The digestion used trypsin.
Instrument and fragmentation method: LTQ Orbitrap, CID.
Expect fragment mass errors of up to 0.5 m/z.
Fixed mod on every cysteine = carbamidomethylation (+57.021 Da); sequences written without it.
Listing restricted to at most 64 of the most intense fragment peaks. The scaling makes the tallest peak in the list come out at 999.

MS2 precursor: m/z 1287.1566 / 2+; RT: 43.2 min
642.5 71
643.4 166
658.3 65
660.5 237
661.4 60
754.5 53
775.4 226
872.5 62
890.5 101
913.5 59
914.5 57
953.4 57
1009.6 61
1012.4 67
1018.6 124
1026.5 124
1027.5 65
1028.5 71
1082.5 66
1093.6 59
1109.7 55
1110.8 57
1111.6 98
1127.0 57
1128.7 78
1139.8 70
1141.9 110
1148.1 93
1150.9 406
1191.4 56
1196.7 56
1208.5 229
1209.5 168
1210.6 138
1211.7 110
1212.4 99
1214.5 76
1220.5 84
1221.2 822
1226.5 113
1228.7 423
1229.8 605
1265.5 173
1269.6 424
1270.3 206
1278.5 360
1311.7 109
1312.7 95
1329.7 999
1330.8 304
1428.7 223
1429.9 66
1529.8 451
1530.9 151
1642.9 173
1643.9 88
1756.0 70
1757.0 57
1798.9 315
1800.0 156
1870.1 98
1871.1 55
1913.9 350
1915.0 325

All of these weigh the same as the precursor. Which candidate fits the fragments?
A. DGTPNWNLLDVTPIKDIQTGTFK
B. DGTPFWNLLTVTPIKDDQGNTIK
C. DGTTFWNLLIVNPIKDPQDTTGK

Choice B, DGTPFWNLLTVTPIKDDQGNTIK. In terms of matched b and y ions, the counts are 4 for A, 17 for B and 6 for C.

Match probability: 99%
Ions assigned:
y12: 1329.7
y22^2+: 1229.8
y14: 1529.8
y11: 1228.7
y20^2+: 1150.9
precursor-18^2+: 1278.5
b17: 1913.9
b17 isotope: 1915.0
b16: 1798.9
y12 isotope: 1330.8
y6: 660.5
y7: 775.4
y13: 1428.7
y15: 1642.9
y6-17: 643.4
b16 isotope: 1800.0
y14 isotope: 1530.9
b9-18: 1026.5
y9: 1018.6
y20-18^2+: 1141.9
y12-18: 1311.7
y8: 890.5
y17: 1870.1
y15 isotope: 1643.9
y18^2+: 1028.5
y6-18: 642.5
y16: 1756.0
y13 isotope: 1429.9
y8-18: 872.5
y6 isotope: 661.4
b8-18: 913.5
y16 isotope: 1757.0
y17 isotope: 1871.1